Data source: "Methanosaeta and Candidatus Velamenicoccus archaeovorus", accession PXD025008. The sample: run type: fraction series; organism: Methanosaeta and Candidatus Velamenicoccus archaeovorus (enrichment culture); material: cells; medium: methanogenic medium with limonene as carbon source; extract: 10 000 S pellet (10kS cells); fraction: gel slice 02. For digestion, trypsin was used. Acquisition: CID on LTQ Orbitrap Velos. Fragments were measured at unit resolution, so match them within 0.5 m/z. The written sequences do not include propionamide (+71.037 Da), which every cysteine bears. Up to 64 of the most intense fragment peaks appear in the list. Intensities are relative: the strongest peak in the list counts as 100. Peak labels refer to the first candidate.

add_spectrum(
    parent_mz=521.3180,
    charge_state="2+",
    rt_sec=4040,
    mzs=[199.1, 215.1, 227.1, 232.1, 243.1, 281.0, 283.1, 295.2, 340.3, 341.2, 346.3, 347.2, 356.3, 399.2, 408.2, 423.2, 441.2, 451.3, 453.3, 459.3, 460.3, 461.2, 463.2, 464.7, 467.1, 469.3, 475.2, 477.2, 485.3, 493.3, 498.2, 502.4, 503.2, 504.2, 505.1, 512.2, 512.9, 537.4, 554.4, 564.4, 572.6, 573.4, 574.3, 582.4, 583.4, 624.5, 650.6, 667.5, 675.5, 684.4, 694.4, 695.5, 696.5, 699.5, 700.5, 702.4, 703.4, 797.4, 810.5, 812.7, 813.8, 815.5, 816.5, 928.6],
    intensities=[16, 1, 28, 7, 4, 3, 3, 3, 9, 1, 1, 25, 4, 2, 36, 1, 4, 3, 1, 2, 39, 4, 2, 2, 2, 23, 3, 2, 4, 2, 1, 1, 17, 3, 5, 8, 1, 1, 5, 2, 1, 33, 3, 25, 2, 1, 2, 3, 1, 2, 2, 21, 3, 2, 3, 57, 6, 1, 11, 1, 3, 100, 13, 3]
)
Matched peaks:
199.1 a2
227.1 b2
232.1 y2
340.3 b3
347.2 y3
408.2 y7^2
451.3 b4-H2O
460.3 y4
461.2 y4 isotope
469.3 b4
512.2 prec-H2O^2
554.4 a5
564.4 b5-H2O
573.4 y5
574.3 y5 isotope
582.4 b5
583.4 b5 isotope
667.5 a6
684.4 y6-H2O
695.5 b6
696.5 b6 isotope
702.4 y6
703.4 y6 isotope
810.5 b7
815.5 y7
816.5 y7 isotope
928.6 y8
Candidates:
- LLIELLDGR - 99%
Theoretical neutral mass: 1040.6230 Da
Precursor mass error: -1.5 ppm
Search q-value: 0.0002
Observed mass: 1040.621 Da